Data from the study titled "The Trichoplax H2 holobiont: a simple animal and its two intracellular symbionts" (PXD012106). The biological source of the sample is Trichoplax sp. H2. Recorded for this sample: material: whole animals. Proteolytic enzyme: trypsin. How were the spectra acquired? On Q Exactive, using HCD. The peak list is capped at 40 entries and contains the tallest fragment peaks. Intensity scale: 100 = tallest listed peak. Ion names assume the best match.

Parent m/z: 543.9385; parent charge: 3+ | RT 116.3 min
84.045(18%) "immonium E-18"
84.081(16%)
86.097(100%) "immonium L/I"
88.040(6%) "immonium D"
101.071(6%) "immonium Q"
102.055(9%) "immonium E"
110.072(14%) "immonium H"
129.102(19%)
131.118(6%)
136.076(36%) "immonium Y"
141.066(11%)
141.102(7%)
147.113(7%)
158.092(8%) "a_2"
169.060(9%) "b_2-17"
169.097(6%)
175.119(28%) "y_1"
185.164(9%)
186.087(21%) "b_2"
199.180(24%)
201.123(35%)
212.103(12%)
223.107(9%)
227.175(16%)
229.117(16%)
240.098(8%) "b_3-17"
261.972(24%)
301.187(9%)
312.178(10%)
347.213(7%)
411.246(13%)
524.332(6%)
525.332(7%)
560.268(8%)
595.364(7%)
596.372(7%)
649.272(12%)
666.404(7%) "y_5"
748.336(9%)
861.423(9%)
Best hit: ANADSYVNEHLIQR [about even]
Measured neutral mass: 1628.794 Da